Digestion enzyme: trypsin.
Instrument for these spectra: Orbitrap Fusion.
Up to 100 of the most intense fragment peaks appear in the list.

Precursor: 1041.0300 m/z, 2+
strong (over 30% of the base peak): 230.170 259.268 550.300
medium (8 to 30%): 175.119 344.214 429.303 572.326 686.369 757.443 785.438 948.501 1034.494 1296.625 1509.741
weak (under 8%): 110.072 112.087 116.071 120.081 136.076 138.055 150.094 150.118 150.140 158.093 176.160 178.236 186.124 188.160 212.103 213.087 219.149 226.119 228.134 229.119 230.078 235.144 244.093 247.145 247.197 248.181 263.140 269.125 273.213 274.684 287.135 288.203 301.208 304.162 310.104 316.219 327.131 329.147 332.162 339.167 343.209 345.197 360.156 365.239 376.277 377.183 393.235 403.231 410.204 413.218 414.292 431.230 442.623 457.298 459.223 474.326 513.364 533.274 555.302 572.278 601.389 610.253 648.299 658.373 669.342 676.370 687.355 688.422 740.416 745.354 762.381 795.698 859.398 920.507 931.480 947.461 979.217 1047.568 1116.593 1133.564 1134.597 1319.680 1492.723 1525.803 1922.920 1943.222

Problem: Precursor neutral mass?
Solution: 2080.045 Da. Working: subtract the proton mass 1.00728 from the m/z, then multiply by 2.

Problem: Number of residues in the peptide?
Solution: Residue count: 16.

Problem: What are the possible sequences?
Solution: (+229.16)-NIDNVYVSANPDFVER
Match confidence: 99%

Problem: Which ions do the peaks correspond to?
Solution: 175.119 (y1); 304.162 (y2); 403.231 (y3); 550.300 (y4); 762.381 (y6); 947.461 (y8); 1034.494 (y9); 1133.564 (y10); 1296.625 (y11); 1509.741 (y13); 344.214 (b1); 457.298 (b2); 572.326 (b3); 686.369 (b4); 785.438 (b5); 948.501 (b6); 1047.568 (b7); 1134.597 (b8); 1319.680 (b10); 158.093 (y1-NH3); 287.135 (y2-NH3); 533.274 (y4-NH3); 648.299 (y5-NH3); 745.354 (y6-NH3); 859.398 (y7-NH3); 1492.723 (y13-NH3); 555.302 (b3-NH3); 669.342 (b4-NH3); 931.480 (b6-NH3); 1116.593 (b8-H2O); 316.219 (a1); 429.303 (a2); 658.373 (a4); 757.443 (a5); 920.507 (a6); 212.103 (NP internal); 213.087 (PD internal); 219.149 (FV-CO internal); 229.119 (ID internal); 230.078 (DN internal); 235.144 (VY-CO internal); 247.145 (FV internal); 263.140 (VY internal); 327.131 (NPD internal); 329.147 (DNV internal); 360.156 (PDF internal); 377.183 (NVY internal); 459.223 (PDFV internal); 112.087 (immonium R-NH3); 120.081 (immonium F); 136.076 (immonium Y); 230.170 (cleaved tag)

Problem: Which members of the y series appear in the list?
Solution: y1, y2, y3, y4, y6, y8, y9, y10, y11 and y13.

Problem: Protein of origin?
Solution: Probable spore germination lipoprotein YhcN (yhcN, P54598), residues 141 to 156.

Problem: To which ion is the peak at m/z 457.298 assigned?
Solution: m/z 457.298 = b2; the first 2 residues (NI), charge 1+.